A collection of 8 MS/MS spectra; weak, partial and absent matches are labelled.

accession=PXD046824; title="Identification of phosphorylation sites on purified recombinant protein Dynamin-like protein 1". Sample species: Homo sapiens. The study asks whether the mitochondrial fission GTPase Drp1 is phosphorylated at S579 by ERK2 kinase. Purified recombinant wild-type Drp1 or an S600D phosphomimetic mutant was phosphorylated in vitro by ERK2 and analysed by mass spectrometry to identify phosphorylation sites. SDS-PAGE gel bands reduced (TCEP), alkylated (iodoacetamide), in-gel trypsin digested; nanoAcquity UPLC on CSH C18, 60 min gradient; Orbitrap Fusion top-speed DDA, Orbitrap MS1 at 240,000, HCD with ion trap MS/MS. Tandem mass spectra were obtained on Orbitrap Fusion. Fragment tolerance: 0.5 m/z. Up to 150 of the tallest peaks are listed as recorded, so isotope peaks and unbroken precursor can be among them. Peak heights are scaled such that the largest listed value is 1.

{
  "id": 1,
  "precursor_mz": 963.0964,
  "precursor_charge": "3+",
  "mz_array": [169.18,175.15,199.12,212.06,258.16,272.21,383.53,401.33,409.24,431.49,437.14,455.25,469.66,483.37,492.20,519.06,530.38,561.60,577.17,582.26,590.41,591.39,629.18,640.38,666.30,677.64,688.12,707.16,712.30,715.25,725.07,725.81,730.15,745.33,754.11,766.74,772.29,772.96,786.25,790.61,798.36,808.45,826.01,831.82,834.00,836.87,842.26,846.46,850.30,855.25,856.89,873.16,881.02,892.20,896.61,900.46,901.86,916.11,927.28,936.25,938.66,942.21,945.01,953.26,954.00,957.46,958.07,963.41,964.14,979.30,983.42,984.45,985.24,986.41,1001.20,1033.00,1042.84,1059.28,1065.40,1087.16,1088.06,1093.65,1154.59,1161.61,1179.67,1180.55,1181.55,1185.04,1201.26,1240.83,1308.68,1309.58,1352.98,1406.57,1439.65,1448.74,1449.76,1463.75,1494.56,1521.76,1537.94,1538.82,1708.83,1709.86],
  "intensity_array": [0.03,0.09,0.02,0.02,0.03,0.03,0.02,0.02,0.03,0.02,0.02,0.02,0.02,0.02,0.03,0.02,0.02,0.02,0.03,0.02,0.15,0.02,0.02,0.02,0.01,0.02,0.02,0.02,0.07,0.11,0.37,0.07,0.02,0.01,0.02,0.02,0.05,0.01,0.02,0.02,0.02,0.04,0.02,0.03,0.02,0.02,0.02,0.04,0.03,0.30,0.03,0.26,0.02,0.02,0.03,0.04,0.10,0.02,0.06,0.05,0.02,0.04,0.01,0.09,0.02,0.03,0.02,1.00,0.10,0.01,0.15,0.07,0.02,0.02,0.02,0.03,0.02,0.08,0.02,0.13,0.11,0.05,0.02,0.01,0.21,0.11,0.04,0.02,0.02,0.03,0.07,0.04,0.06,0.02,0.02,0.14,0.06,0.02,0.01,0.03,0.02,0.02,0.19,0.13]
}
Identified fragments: none
Matches: unassigned
Observed mass: 2886.267 Da

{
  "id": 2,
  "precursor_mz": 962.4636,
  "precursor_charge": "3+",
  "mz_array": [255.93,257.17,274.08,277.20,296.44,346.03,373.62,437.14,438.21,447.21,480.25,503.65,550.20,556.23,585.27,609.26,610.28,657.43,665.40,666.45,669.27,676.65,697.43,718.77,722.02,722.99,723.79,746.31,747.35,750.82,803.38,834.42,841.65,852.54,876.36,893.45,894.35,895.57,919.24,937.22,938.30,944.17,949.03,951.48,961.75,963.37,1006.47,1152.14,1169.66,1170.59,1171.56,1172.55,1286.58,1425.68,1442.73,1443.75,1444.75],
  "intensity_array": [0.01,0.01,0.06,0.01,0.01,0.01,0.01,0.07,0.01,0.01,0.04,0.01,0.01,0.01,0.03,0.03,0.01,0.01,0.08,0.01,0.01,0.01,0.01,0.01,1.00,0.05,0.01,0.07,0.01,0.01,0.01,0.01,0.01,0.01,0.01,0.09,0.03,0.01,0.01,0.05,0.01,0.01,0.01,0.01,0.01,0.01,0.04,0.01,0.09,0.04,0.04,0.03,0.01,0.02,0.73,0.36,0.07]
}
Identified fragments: none
Matches: unknown
Observed mass: 2884.369 Da

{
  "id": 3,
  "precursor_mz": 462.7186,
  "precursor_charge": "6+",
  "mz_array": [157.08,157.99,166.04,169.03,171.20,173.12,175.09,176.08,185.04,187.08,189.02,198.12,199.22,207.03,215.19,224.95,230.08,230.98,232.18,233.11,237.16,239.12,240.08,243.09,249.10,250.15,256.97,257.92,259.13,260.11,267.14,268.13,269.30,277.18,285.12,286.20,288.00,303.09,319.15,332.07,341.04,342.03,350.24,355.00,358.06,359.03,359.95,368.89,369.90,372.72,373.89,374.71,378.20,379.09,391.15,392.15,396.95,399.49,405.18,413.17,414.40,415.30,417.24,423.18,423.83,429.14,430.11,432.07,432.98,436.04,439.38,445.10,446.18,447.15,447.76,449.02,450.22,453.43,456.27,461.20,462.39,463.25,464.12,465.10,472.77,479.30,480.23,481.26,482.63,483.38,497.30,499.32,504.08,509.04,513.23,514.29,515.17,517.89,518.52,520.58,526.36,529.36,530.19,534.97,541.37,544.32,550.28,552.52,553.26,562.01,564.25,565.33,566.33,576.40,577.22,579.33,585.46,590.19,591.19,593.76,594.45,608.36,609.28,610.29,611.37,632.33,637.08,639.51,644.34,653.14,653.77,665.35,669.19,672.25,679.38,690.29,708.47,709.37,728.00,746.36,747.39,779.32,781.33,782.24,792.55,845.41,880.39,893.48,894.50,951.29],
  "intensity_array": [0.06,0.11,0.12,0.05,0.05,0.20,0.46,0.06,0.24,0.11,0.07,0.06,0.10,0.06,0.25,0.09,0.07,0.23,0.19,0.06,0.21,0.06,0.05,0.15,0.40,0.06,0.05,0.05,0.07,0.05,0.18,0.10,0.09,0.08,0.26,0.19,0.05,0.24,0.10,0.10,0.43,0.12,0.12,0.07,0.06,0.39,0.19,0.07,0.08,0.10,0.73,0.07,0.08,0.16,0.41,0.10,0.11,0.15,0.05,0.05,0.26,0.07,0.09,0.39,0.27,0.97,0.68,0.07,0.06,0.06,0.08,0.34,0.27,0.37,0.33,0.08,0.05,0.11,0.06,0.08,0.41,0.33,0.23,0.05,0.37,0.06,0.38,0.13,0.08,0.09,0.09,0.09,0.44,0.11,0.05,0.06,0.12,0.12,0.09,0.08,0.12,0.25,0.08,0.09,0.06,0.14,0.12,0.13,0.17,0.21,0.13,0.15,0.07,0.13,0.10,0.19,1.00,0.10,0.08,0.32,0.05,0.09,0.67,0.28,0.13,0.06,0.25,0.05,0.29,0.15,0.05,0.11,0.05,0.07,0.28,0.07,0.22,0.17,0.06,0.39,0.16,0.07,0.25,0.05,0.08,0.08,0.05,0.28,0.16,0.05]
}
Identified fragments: none
Matches: no confident match
Observed mass: 2770.268 Da

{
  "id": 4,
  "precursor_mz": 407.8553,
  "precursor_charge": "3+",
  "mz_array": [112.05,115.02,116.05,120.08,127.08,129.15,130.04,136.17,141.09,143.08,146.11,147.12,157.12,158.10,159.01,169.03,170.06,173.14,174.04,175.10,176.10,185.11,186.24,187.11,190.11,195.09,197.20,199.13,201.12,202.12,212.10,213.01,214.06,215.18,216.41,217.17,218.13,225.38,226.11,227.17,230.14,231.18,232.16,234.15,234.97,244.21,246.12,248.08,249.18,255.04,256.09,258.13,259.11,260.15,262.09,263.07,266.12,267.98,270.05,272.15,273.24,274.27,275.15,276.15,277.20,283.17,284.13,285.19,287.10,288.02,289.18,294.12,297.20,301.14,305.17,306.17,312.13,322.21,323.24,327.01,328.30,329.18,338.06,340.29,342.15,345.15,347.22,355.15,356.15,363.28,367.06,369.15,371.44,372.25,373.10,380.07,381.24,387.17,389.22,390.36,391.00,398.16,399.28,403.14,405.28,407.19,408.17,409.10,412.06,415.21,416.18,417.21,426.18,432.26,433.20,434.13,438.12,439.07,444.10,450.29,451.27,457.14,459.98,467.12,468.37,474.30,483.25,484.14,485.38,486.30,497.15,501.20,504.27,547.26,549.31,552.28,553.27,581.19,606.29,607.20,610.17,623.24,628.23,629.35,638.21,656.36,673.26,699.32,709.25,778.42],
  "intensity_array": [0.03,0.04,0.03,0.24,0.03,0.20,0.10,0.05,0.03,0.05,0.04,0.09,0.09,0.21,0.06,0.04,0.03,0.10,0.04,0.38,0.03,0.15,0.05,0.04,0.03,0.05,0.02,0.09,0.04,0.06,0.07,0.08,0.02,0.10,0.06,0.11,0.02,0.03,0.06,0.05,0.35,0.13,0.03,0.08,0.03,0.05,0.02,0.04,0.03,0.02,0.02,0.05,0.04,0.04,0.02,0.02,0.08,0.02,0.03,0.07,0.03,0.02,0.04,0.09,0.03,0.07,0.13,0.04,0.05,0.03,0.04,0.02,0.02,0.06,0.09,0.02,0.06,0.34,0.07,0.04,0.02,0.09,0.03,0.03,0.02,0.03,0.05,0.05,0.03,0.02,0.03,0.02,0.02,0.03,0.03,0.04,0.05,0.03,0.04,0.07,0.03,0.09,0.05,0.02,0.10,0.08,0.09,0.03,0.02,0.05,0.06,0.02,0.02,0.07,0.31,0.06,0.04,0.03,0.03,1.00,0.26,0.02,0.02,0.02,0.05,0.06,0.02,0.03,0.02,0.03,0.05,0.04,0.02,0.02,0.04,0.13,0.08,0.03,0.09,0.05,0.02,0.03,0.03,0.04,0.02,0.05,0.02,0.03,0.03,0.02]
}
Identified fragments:
175.10 → y1 +R
322.21 → y2 +M[+15.9949]
450.29 → y4 +AG
328.30 → b3 +DIV
157.12 → y1-H2O
158.10 → y1-NH3
305.17 → y2-NH3
433.20 → y4-NH3
434.13 → y4-NH3 M+1
451.27 → y4 M+1
Matches:
1. DIVSQDNAGM[+15.9949]R 95%
Molecular formula: C47H80N16O20S
Calculated mass: 1220.5456 Da
Observed mass: 1220.544 Da

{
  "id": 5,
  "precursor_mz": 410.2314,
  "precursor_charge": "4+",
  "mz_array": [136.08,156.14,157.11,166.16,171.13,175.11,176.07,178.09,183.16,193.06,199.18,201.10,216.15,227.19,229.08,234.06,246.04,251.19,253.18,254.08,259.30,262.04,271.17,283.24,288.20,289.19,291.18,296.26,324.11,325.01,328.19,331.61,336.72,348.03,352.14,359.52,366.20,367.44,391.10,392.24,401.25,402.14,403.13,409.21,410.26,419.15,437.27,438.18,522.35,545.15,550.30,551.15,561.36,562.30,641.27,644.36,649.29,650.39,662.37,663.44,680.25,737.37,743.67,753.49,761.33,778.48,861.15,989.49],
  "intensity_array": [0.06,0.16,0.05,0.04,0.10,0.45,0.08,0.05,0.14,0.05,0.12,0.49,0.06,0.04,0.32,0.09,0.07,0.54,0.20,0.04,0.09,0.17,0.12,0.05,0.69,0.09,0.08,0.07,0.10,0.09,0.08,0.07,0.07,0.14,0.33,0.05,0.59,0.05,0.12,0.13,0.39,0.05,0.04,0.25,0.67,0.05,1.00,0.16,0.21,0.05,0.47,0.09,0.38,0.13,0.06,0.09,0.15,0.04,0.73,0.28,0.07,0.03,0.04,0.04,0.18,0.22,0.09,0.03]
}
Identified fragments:
175.11 → y1 +R
288.20 → y2 +L
401.25 → y3 +L
201.10 → y3++
561.36 → y4 +C[+57.0215]
662.37 → y5 +T
761.33 → y6 +V
989.49 → y8 +EV
251.19 → b2 +LH
366.20 → b3 +D
437.27 → b4 +A
550.30 → b5 +I
649.29 → b6 +V
778.48 → b7 +E
271.17 → y2-NH3
644.36 → y5-H2O
419.15 → b4-H2O
522.35 → a5
402.14 → y3 M+1
438.18 → b4 M+1
551.15 → b5 M+1
562.30 → y4 M+1
650.39 → b6 M+1
663.44 → y5 M+1
Matches:
1. LHDAIVEVVTC[+57.0215]LLR 99%
Molecular formula: C72H124N20O21S
Calculated mass: 1636.8971 Da
Observed mass: 1636.896 Da

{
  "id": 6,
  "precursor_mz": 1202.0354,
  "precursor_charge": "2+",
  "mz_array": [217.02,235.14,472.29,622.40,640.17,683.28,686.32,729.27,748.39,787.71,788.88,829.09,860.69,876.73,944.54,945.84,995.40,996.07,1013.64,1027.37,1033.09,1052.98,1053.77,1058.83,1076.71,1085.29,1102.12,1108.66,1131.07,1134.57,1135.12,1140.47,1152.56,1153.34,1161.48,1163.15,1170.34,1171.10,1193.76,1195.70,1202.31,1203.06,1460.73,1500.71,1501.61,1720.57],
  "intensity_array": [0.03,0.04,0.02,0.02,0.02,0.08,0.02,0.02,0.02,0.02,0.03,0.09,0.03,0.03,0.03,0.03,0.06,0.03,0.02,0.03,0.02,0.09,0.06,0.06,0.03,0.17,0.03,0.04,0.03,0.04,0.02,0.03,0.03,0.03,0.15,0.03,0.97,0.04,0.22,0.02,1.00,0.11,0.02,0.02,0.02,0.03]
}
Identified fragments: none
Matches: unknown
Observed mass: 2402.056 Da

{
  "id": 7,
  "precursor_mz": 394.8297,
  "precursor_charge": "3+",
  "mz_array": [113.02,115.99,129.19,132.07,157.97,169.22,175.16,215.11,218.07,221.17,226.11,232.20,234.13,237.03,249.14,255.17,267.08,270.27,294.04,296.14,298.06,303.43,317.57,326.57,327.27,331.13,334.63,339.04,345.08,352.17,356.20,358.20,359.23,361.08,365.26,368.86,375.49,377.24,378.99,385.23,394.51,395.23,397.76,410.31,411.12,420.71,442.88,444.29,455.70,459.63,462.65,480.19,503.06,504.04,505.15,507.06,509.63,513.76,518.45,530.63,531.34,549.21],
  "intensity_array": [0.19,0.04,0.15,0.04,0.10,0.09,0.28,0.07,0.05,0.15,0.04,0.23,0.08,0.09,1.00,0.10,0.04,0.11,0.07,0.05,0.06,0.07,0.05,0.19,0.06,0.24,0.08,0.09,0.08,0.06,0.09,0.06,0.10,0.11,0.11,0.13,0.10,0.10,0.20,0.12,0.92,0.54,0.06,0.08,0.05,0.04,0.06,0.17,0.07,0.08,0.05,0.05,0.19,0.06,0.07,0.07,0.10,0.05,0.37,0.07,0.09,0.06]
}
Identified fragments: none
Matches: unknown
Observed mass: 1181.467 Da

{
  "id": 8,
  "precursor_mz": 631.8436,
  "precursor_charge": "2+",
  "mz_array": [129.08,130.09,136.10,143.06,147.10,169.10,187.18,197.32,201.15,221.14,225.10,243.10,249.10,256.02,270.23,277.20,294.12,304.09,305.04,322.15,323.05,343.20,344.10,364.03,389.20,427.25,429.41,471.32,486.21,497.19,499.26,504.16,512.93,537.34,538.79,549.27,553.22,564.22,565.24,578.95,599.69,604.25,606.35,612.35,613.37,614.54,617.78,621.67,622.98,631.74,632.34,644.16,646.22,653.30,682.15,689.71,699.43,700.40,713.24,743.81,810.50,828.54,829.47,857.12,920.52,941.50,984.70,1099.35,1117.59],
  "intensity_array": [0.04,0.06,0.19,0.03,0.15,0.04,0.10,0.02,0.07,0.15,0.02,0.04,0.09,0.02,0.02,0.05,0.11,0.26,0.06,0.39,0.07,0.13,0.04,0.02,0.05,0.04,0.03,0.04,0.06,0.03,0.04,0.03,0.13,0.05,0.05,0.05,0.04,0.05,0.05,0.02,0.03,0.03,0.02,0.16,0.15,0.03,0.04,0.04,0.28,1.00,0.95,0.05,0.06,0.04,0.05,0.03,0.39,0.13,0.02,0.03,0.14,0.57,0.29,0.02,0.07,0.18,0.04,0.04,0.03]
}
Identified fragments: none
Matches: no peptide assigned
Observed mass: 1261.673 Da